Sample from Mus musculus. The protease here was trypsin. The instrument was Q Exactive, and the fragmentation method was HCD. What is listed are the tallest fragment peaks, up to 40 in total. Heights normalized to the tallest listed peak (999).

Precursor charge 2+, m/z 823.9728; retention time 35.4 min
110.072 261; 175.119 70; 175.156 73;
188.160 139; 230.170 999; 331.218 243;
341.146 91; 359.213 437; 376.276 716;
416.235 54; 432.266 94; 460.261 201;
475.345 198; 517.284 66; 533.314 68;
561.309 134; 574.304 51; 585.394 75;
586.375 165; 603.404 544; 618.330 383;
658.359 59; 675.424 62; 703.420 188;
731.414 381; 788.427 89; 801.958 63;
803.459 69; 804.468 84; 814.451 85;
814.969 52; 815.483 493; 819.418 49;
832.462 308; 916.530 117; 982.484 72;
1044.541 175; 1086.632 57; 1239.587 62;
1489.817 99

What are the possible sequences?
[TMT6plex]-ETTGLTPDQVK[TMT6plex], probability 0.99

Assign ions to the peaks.
ion	m/z
cleaved tag	230.170
a1	331.218
int(PDQ)	341.146
b1	359.213
y1	376.276
a2	432.266
b2	460.261
y2	475.345
a3	533.314
b3	561.309
y3-H2O	585.394
y3-NH3	586.375
y3	603.404
b4	618.330
a5	703.420
b5	731.414
a6	804.468
b6-H2O	814.451
precursor-H2O++	814.969
y5	815.483
b6	832.462
y6	916.530
b8	1044.541
y8	1086.632

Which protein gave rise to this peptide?
Sarcoplasmic/endoplasmic reticulum calcium ATPase 1 (Atp2a1, Q8R429), residues 20 to 30.

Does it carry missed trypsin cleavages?
Missed sites: 0.

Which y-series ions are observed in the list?
y1, y2, y3, y5, y6 and y8.

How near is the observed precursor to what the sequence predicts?
The theoretical m/z is 823.9719, which gives an error of +1.1 ppm.